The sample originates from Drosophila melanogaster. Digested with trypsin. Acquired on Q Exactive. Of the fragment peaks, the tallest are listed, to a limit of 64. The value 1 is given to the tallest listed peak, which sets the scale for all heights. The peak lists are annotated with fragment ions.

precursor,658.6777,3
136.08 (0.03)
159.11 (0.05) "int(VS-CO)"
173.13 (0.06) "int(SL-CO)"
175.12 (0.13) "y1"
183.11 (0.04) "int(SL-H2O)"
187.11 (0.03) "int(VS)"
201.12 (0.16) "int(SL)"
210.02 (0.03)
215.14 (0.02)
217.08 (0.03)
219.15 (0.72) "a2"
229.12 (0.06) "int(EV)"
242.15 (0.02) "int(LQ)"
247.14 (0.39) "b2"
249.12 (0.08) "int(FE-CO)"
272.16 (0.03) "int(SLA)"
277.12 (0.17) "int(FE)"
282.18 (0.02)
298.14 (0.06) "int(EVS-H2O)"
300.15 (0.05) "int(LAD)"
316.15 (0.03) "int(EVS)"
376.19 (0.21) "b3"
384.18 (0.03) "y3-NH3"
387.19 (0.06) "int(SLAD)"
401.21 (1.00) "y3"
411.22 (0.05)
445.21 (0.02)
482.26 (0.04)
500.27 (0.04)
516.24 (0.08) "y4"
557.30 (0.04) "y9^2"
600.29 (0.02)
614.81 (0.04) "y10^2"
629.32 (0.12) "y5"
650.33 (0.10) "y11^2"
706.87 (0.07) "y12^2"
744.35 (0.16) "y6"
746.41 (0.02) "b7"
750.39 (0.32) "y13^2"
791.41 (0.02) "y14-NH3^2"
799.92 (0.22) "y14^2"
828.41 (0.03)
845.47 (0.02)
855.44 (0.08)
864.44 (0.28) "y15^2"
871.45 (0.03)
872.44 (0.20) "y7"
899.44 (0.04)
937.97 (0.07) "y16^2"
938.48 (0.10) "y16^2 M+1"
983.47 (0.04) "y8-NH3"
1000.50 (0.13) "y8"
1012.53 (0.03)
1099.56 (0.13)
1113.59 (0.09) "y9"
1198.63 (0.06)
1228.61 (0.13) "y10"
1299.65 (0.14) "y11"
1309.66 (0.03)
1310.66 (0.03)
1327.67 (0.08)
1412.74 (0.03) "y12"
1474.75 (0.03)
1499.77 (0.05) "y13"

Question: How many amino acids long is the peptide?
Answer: 17 amino acid residues.

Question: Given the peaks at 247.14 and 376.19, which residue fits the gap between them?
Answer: gap=129.05; residue=glutamate (E); residue mass=129.04

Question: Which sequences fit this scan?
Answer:
1) VFEVSLADLQKDIDPER - near certain

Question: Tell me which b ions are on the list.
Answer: b2, b3 and b7.